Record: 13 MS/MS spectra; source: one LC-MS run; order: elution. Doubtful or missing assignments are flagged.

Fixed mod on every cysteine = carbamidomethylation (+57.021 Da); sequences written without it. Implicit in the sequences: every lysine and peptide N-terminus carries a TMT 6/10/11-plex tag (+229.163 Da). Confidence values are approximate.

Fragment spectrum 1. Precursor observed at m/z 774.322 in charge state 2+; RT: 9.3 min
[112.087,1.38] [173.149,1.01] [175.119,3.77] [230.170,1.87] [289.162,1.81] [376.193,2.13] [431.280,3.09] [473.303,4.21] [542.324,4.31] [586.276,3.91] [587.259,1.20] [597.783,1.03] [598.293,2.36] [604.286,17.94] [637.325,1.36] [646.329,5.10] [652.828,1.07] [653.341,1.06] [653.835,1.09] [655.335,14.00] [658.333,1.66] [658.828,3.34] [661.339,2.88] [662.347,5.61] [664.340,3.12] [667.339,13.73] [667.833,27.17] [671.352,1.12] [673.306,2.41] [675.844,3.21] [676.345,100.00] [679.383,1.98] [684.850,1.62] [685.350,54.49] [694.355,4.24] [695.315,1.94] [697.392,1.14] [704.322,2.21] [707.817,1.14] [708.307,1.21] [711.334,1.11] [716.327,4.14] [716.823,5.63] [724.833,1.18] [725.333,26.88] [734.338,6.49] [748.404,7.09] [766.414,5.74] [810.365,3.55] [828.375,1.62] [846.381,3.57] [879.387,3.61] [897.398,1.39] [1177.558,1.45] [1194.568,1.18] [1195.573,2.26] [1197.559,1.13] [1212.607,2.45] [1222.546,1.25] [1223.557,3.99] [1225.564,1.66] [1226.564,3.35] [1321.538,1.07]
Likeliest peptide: S[Phospho]RSHS[Phospho]PMSNR
Certainty: about even
Other candidates: SRS[Phospho]HS[Phospho]PMSNR, less likely
Fragment matches under the best match: imm. R-NH3 at 112.087, y1 at 175.119, cleaved tag at 230.170, y2 at 289.162, y3 at 376.193, b3-H3PO4 at 542.324, y5-H2O at 586.276, y5-NH3 at 587.259, y5 at 604.286, y6-H3PO4 at 673.306, b4-H3PO4 at 679.383, p-H3PO4^2+ at 725.333, y7-H3PO4 at 810.365, b5-H3PO4 at 846.381, y8-H3PO4 at 897.398

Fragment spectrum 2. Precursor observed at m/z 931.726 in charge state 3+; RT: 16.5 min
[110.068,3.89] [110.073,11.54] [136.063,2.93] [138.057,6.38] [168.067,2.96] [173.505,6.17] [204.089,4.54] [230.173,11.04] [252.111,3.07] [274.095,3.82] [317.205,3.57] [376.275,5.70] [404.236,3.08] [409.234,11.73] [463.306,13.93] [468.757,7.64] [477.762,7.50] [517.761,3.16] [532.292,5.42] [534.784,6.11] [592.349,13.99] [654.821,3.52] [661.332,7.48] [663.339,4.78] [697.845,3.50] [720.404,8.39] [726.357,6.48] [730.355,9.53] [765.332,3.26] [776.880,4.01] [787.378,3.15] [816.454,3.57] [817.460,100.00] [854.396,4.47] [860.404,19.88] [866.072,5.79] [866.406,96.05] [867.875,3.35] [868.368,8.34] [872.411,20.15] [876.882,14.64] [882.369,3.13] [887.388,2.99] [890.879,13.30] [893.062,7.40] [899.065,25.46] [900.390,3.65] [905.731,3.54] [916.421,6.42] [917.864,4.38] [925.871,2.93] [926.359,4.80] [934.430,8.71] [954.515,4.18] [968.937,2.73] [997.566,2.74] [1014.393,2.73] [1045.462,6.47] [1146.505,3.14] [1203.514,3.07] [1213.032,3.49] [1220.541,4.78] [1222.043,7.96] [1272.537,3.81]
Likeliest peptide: SSQES[Phospho]GEETGS[Phospho]QENHPQESK
Certainty: almost certain
Fragment matches: imm. H at 110.073, b1 at 317.205, y1 at 376.275, b2 at 404.236, y5^2+ at 409.234, y2 at 463.306, y6-H2O^2+ at 468.757, y6^2+ at 477.762, b3 at 532.292, y7^2+ at 534.784, y3 at 592.349, y9-NH3^2+ at 654.821, b4 at 661.332, y9^2+ at 663.339, y10-H3PO4^2+ at 697.845, y4 at 720.404, y11-H3PO4^2+ at 726.357, b5-H3PO4 at 730.355, y12-H3PO4^2+ at 776.880, b6-H3PO4 at 787.378, y5 at 817.460, p-H3PO4^3+ at 899.065, b7-H3PO4 at 916.421, y15-H3PO4^2+ at 934.430, y6 at 954.515, b7 at 1014.393, b8-H3PO4 at 1045.462, b9-H3PO4 at 1146.505

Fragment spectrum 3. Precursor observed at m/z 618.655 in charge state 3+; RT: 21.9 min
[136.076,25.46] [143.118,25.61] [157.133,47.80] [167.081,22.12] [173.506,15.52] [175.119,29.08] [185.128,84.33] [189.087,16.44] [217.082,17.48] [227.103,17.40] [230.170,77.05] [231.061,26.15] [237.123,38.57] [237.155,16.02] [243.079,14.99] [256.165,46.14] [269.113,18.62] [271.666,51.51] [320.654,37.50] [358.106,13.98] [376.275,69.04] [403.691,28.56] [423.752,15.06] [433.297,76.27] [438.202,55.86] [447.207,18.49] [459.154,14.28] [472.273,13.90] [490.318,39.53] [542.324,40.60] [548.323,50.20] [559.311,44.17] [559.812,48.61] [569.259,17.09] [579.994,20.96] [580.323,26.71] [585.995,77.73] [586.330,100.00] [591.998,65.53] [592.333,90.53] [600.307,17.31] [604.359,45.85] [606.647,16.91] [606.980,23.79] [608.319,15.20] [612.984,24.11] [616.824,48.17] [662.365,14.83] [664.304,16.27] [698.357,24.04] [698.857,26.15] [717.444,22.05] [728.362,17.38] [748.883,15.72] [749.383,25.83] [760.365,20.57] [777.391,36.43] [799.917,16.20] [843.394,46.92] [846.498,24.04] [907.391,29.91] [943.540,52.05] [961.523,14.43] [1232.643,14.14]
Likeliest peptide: SRS[Phospho]PSSPELNNK
Certainty: almost certain
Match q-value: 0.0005
Fragment matches: cleaved tag at 230.170, b2^2+ at 237.155, b3-H3PO4^2+ at 271.666, b3^2+ at 320.654, y1 at 376.275, b5-H2O^2+ at 403.691, y5^2+ at 423.752, b6-H2O^2+ at 447.207, y6^2+ at 472.273, y2 at 490.318, b3-H3PO4 at 542.324, y8^2+ at 559.311, y8^2+ iso1 at 559.812, b8^2+ at 569.259, p-H3PO4^3+ at 585.995, p-H3PO4^3+ iso1 at 586.330, y3 at 604.359, p-NH3^3+ at 612.984, y4 at 717.444, y6 at 943.540

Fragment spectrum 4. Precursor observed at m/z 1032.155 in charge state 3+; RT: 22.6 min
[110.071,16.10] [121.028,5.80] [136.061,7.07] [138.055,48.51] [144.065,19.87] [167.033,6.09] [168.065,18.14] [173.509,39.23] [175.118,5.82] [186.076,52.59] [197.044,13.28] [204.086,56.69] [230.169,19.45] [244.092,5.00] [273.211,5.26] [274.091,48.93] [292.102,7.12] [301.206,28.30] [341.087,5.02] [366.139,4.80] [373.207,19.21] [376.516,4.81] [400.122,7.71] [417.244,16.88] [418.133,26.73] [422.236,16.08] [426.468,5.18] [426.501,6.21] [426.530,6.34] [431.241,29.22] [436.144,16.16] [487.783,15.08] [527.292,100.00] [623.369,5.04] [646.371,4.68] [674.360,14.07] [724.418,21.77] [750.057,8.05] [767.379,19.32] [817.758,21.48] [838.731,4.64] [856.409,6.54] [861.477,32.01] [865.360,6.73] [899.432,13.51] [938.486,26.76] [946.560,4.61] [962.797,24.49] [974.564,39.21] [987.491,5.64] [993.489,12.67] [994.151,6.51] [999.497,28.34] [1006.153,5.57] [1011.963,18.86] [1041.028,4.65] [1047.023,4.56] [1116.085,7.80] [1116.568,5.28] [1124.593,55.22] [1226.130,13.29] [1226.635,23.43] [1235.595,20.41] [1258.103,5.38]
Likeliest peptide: APPQTHLPSGASSGTGSASATHGGGS[Phospho]PPGTR
Certainty: highly likely
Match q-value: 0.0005
Fragment matches: imm. H at 110.071, y1 at 175.118, cleaved tag at 230.169, a1 at 273.211, b1 at 301.206, b6-H2O^2+ at 422.236, b6^2+ at 431.241, b7^2+ at 487.783, y5 at 527.292, b4 at 623.369, int. PPQTHL at 674.360, b5 at 724.418, y9-H3PO4 at 767.379, b6 at 861.477, y9 at 865.360, a7 at 946.560, b7 at 974.564, b20-H2O^2+ at 987.491, p-H3PO4^3+ at 999.497, y24-H3PO4^2+ at 1011.963, b21^2+ at 1047.023, b26-H3PO4^2+ at 1235.595

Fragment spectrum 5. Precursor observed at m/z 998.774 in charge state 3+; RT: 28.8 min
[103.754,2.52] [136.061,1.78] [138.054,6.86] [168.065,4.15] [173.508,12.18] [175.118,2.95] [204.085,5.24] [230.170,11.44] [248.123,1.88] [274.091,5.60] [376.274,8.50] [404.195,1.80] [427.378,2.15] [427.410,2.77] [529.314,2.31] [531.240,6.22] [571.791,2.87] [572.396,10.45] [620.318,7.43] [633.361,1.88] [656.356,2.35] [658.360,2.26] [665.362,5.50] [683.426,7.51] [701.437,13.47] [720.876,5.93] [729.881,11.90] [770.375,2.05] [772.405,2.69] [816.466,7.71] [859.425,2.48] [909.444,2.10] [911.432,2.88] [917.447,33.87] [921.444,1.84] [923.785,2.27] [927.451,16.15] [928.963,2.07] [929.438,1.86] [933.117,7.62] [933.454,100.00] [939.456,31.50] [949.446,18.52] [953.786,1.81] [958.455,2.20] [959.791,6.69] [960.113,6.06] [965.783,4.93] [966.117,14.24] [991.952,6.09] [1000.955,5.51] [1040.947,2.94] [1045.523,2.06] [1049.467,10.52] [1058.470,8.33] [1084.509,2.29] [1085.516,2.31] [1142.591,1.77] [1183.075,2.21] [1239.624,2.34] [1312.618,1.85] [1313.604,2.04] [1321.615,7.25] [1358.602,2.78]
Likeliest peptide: GEAERGS[Phospho]GGS[Phospho]SGDELREDDEPVK
Certainty: more likely than not
Other candidates: GEAERGS[Phospho]GGSS[Phospho]GDELREDDEPVK, less likely; GEAERGSGGS[Phospho]S[Phospho]GDELREDDEPVK, less likely
Fragment matches under the best match: cleaved tag at 230.170, y1 at 376.274, y3 at 572.396, y9-H2O^2+ at 656.356, y9^2+ at 665.362, y4-H2O at 683.426, y4 at 701.437, y10-H2O^2+ at 720.876, y10^2+ at 729.881, b5 at 772.405, y5 at 816.466, y13^2+ at 859.425, p-H3PO4^3+ at 966.117, b18-H3PO4^2+ at 1040.947

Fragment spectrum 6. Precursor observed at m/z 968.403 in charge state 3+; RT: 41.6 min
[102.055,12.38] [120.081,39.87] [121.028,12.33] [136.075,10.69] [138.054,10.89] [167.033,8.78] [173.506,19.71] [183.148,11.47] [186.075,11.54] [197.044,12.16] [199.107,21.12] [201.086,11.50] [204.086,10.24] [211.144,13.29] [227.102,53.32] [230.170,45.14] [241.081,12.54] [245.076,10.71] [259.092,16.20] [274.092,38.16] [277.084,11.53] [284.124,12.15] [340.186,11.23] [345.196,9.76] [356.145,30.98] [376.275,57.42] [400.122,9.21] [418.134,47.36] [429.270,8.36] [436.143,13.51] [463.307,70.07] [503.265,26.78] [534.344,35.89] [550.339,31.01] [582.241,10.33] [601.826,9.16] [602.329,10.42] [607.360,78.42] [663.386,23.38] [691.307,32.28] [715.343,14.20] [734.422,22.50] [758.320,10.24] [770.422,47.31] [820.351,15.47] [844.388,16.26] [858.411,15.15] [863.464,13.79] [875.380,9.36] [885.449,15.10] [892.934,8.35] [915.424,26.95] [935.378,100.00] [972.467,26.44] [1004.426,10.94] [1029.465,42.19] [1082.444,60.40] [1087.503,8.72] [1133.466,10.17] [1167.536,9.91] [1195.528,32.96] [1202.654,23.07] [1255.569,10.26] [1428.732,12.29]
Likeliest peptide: DSGSDEDFLM[Oxidation]EDDDDSDYGSSK
Certainty: almost certain
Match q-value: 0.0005
Fragment matches: imm. E at 102.055, imm. F at 120.081, imm. Y at 136.075, cleaved tag at 230.170, int. DE at 245.076, int. M[Oxidation]E at 277.084, b1 at 345.196, y1 at 376.275, y2 at 463.307, y3 at 550.339, y4 at 607.360, b5 at 691.307, y5 at 770.422, b6 at 820.351, y6 at 885.449, b7 at 935.378, b8 at 1082.444, y8 at 1087.503, a9 at 1167.536, b9 at 1195.528

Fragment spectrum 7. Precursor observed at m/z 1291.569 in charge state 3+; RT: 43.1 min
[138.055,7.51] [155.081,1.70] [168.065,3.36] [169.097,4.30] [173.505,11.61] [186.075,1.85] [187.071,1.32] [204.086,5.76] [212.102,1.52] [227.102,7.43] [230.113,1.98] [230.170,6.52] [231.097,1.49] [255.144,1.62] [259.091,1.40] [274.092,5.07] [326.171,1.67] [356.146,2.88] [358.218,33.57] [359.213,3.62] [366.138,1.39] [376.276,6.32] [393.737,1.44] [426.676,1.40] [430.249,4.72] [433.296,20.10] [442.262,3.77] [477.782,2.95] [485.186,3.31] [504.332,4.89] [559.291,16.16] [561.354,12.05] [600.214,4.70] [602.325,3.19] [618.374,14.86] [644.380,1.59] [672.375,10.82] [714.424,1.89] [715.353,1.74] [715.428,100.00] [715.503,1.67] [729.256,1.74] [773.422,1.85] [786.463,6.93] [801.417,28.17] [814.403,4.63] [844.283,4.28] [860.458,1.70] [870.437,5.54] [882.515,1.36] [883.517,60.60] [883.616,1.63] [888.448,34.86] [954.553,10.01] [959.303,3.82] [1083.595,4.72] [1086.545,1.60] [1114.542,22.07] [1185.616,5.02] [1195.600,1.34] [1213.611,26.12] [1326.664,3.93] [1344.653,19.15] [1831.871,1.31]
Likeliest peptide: EAELESPEVMPEEEDEDDEDGGEEAPAPGGAGK
Certainty: almost certain
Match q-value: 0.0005
Fragment matches: int. PG at 155.081, int. AP at 169.097, int. GE at 187.071, int. PGG at 212.102, int. PE at 227.102, cleaved tag at 230.170, int. EE-CO at 231.097, int. EE at 259.091, int. PEV at 326.171, int. PEE at 356.146, y6^2+ at 358.218, b1 at 359.213, y1 at 376.276, y7^2+ at 393.737, b2 at 430.249, y2 at 433.296, y8^2+ at 442.262, y9^2+ at 477.782, int. PEEE at 485.186, y3 at 504.332, b3 at 559.291, y4 at 561.354, int. PEEED at 600.214, y5 at 618.374, a4 at 644.380, b4 at 672.375, y6 at 715.428, int. PEEEDE at 729.256, a5 at 773.422, y7 at 786.463, b5 at 801.417, a6 at 860.458, b6-H2O at 870.437, y8 at 883.517, b6 at 888.448, y9 at 954.553, y10 at 1083.595, a8 at 1086.545, b8 at 1114.542, a9 at 1185.616, b9-H2O at 1195.600, b9 at 1213.611, b10 at 1344.653

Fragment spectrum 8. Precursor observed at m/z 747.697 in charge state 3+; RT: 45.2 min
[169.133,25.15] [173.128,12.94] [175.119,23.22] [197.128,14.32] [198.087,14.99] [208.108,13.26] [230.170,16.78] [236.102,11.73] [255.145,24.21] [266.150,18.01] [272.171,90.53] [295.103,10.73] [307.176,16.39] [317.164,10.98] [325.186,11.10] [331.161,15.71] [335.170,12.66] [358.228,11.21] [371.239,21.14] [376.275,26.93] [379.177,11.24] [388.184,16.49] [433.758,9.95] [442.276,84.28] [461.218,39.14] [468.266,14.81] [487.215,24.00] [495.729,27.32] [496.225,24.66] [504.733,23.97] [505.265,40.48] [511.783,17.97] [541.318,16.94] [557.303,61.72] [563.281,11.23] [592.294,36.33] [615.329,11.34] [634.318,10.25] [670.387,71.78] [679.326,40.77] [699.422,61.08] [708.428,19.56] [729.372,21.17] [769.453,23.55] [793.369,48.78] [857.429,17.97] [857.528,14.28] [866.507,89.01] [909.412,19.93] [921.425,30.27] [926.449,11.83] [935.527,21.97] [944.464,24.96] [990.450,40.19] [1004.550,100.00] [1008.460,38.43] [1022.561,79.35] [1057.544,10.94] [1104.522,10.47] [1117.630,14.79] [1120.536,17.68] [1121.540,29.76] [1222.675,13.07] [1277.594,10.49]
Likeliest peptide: AGM[Oxidation]SSNQSISS[Phospho]PVLDAVPR
Certainty: almost certain
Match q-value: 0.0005
Fragment matches: int. PV-CO at 169.133, y1 at 175.119, int. PV at 197.128, cleaved tag at 230.170, y2-NH3 at 255.145, y2 at 272.171, b2 at 358.228, y3 at 371.239, y8^2+ at 433.758, y4 at 442.276, y9-H3PO4^2+ at 468.266, b3 at 505.265, y10-H3PO4^2+ at 511.783, y5 at 557.303, b4 at 592.294, b5-CH4SO at 615.329, y6 at 670.387, b5 at 679.326, b6-CH4SO at 729.372, y7 at 769.453, b6 at 793.369, b7-CH4SO at 857.429, y8 at 866.507, b7 at 921.425, y9-H3PO4 at 935.527, b8-CH4SO at 944.464, b8-H2O at 990.450, b8 at 1008.460, y10-H3PO4 at 1022.561, b9-CH4SO at 1057.544, b9-NH3 at 1104.522, y10 at 1120.536, b9 at 1121.540, y12-H3PO4 at 1222.675, b11-H3PO4 at 1277.594

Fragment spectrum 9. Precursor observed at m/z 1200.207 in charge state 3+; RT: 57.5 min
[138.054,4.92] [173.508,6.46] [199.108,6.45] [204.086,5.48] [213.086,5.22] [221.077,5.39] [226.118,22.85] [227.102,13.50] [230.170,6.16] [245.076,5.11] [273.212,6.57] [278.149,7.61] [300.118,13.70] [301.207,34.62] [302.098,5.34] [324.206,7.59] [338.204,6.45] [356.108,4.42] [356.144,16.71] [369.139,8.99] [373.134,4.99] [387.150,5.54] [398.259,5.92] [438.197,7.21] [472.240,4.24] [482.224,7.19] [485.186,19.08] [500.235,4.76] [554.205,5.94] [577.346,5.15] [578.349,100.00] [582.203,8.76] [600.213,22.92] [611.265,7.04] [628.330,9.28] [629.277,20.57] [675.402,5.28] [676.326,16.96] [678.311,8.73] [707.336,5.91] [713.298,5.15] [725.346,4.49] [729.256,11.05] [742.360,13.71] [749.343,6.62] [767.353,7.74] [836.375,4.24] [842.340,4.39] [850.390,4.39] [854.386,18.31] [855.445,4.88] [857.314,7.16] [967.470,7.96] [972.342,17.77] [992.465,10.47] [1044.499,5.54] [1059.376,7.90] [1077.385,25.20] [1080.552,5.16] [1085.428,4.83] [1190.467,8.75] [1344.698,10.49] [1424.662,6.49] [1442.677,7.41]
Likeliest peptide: APPT[Phospho]PPPSTDTAPQPDSSLEILPEEEDEGADS
Certainty: highly likely
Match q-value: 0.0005
Fragment matches: y2 at 221.077, cleaved tag at 230.170, a1 at 273.212, int. PDS at 300.118, b1 at 301.207, int. DEG at 302.098, int. PEE at 356.144, int. DEGA at 373.134, int. PDSS at 387.150, b2 at 398.259, int. PQPD at 438.197, int. PEEE at 485.186, int. PDSSL at 500.235, b4-H3PO4 at 578.349, int. PEEED at 600.213, int. PDSSLE at 629.277, b5-H3PO4 at 675.402, b4 at 676.326, int. PEEEDE at 729.256, y10-H2O at 1059.376, y10 at 1077.385, y11 at 1190.467, b12-H3PO4 at 1344.698, b12-H2O at 1424.662, b12 at 1442.677

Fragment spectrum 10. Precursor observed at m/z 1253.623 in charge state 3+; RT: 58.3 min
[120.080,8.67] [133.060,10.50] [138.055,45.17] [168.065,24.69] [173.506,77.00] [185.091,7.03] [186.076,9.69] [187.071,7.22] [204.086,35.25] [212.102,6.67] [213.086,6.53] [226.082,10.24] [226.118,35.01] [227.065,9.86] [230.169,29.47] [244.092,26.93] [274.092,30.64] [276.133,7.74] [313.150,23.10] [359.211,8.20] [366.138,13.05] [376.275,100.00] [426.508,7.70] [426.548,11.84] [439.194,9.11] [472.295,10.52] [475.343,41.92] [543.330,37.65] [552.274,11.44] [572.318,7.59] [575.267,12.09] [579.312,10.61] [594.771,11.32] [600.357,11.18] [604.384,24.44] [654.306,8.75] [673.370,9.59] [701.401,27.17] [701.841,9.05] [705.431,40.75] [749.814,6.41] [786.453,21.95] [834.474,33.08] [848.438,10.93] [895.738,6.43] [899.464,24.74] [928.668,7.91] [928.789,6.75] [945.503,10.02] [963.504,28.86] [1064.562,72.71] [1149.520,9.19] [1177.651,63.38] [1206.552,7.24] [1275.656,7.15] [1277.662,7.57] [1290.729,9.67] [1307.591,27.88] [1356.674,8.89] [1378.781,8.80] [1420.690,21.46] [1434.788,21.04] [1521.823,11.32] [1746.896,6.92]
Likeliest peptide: ELAGTM[Oxidation]DGEGTLFQTESPQSGSILTEETEVK
Certainty: almost certain
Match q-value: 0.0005
Fragment matches: imm. F at 120.080, int. SP at 185.091, int. GE at 187.071, int. GEG-H2O at 226.082, int. PQ at 226.118, cleaved tag at 230.169, int. GEG at 244.092, int. FQ at 276.133, int. SPQ at 313.150, b1 at 359.211, y1 at 376.275, b2 at 472.295, y2 at 475.343, b3 at 543.330, b4 at 600.357, y3 at 604.384, b5 at 701.401, y4 at 705.431, y5 at 834.474, b6 at 848.438, b7-CH4SO at 899.464, y6-H2O at 945.503, y6 at 963.504, y7 at 1064.562, b9 at 1149.520, y8 at 1177.651, b10 at 1206.552, y9 at 1290.729, b11 at 1307.591, b12-CH4SO at 1356.674, b12 at 1420.690, y11 at 1434.788, y12 at 1521.823

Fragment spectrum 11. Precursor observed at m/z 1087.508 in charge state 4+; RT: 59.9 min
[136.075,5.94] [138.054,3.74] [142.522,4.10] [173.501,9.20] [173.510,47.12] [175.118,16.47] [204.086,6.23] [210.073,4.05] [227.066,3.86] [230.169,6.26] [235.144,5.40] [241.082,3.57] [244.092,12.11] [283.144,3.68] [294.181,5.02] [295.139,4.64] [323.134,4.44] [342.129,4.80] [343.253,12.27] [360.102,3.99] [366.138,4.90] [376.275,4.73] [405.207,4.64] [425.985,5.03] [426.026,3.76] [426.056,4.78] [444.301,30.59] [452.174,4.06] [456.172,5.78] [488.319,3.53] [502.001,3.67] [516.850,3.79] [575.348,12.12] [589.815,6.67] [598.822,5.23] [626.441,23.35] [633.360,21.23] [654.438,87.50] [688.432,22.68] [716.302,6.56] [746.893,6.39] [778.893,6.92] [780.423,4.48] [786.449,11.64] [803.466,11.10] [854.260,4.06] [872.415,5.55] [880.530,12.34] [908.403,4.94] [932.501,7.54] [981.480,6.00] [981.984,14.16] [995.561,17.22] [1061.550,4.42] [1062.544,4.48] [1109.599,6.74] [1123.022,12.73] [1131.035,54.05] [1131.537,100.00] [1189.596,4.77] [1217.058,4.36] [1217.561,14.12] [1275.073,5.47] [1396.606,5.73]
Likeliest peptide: LTPLPEDNSM[Oxidation]NVDQDGDPSDRMEVQEQEEDISSLIR
Certainty: highly likely
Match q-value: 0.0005
Fragment matches: y1 at 175.118, cleaved tag at 230.169, int. DQ at 244.092, int. PED at 342.129, b1 at 343.253, b2 at 444.301, int. PEDN at 456.172, y4 at 488.319, y5 at 575.348, a4 at 626.441, b4 at 654.438, y6 at 688.432, int. PSDRME at 716.302, y7 at 803.466, b6 at 880.530, y8 at 932.501, y16^2+ at 981.480, b7 at 995.561, y9 at 1061.550, y9 iso1 at 1062.544, b8 at 1109.599, y19^2+ at 1131.035, y19^2+ iso1 at 1131.537, y10 at 1189.596, y21^2+ at 1217.058

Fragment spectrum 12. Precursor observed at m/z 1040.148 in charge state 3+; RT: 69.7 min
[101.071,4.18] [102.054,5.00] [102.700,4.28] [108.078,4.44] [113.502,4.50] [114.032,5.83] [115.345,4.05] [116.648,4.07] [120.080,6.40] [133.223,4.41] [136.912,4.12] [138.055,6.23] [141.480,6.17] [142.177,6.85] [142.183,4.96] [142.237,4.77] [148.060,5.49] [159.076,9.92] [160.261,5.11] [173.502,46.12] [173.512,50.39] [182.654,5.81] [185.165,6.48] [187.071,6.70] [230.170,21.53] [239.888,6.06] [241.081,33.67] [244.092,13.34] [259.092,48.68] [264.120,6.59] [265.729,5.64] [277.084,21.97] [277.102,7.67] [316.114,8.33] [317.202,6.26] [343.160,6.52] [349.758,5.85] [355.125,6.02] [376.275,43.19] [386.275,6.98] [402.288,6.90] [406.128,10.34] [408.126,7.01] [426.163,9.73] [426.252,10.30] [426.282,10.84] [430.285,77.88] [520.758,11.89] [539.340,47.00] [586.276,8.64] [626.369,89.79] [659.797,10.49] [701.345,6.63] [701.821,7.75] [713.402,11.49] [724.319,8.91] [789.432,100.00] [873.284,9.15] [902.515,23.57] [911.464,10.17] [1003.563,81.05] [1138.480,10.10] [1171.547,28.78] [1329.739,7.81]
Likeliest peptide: SLPGES[Phospho]EEMM[Oxidation]EEVDQVTLYSYK
Certainty: almost certain
Fragment matches: imm. Q at 101.071, imm. E at 102.054, int. GE-CO at 159.076, int. GE at 187.071, cleaved tag at 230.170, int. EE-H2O at 241.081, int. DQ at 244.092, int. EE at 259.092, int. M[Oxidation]E at 277.084, b1 at 317.202, int. VDQ at 343.160, y1 at 376.275, a2 at 402.288, int. M[Oxidation]EE at 406.128, int. EMM[Oxidation] at 408.126, b2 at 430.285, y2 at 539.340, y3 at 626.369, b5 at 713.402, y4 at 789.432, y5 at 902.515, b7-H3PO4 at 911.464, y6 at 1003.563, b8 at 1138.480, b9-H3PO4 at 1171.547

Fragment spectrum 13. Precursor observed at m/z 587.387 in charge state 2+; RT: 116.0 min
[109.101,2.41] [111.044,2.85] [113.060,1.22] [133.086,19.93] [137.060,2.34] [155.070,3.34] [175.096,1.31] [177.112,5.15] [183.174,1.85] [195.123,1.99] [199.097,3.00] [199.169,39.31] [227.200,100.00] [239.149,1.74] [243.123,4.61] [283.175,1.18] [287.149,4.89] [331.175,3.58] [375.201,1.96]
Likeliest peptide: unassigned

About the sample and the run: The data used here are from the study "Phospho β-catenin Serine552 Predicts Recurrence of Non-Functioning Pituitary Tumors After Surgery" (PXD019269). Species of origin: Homo sapiens. Conditions of this sample: material: pituitary tumour tissue; clinical group: non-functioning pituitary tumour; extract: TiO2 phosphopeptide enrichment; tmt channels: non-invasive/non-recurrent (126), invasive (127, 129), recurrent (130); fraction: bRPLC fraction 12. Enzyme used for proteolysis: trypsin. Fragmentation: HCD; instrument: LTQ Orbitrap.